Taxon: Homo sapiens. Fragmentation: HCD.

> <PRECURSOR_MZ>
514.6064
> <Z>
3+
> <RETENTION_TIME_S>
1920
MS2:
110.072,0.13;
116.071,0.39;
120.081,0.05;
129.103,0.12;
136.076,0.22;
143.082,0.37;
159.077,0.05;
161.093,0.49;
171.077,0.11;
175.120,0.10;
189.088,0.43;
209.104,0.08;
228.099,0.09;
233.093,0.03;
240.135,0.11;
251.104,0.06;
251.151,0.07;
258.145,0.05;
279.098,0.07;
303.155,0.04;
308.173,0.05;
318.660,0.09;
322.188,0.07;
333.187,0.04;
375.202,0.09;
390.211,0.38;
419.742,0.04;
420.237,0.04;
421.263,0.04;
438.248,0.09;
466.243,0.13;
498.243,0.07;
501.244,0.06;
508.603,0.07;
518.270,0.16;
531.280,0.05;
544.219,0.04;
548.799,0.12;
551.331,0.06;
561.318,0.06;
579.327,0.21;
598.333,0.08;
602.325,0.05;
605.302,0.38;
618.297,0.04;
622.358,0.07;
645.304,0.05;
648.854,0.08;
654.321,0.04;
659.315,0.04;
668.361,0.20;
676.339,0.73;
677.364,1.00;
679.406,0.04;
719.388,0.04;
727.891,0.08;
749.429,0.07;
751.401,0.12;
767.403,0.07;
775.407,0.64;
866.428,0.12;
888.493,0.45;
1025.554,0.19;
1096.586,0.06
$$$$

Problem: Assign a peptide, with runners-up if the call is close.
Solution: STGTVAHLVASQGSAR
Match confidence: 99%

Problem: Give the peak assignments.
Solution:
110.072	immonium H
159.077	internal TG
161.093	a2
171.077	b2-H2O
175.120	y1
189.088	b2
209.104	internal AH
228.099	b3-H2O
240.135	internal GTV-H2O
251.151	internal HL
258.145	internal GTV
303.155	y6 2+
308.173	internal VAH
318.660	b7-H2O 2+
322.188	internal AHL
333.187	y3
375.202	b8-H2O 2+
390.211	y4
501.244	y5-NH3
508.603	precursor-H2O 3+
518.270	y5
548.799	y11 2+
598.333	y12 2+
605.302	y6
648.854	y13 2+
654.321	b7
659.315	y7-NH3
668.361	y14-H2O 2+
676.339	y7
677.364	y14 2+
727.891	y15 2+
767.403	b8
775.407	y8
888.493	y9
1025.554	y10
1096.586	y11

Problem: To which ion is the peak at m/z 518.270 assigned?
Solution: Identity of m/z 518.270: y5 - the last 5 residues (QGSAR), charge 1+.